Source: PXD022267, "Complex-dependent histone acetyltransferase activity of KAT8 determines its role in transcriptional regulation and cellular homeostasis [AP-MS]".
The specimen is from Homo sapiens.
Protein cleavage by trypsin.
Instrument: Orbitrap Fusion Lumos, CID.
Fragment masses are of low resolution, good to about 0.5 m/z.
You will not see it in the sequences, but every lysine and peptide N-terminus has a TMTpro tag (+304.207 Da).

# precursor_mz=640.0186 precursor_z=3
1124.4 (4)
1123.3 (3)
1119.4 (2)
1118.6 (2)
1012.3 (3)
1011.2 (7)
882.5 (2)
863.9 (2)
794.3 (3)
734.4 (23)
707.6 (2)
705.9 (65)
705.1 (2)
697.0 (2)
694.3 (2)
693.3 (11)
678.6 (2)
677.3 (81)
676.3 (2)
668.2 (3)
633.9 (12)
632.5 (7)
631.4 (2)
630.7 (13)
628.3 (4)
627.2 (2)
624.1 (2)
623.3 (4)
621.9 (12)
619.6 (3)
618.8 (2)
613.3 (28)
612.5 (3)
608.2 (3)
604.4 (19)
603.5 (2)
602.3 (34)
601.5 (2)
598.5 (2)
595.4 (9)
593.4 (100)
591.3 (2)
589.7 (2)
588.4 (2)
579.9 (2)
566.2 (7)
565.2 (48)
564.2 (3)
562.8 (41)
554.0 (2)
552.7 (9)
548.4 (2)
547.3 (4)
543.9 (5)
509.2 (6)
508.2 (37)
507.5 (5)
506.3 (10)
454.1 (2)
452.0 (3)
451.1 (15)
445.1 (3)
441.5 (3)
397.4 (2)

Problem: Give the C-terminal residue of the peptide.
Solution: K, lysine.

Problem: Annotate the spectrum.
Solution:
m/z 451.1: y1
m/z 508.2: y2
m/z 565.2: y3
m/z 693.3: y5
m/z 794.3: y6
m/z 506.3: b6^2
m/z 1124.4: b7
m/z 562.8: b7^2
m/z 613.3: b8^2
m/z 677.3: b10^2
m/z 705.9: b11^2
m/z 734.4: b12^2
m/z 547.3: y3-H2O
m/z 604.4: b8-H2O^2
m/z 668.2: b10-H2O^2
m/z 633.9: p-H2O^3
m/z 452.0: y1 M+1
m/z 509.2: y2 M+1
m/z 548.4: y3-H2O M+1
m/z 694.3: y5 M+1

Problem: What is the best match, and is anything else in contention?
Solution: ADDYIEITGAGGK
P(correct): 99%
Competing matches: none found

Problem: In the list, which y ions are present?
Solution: y1, y2, y3, y5 and y6.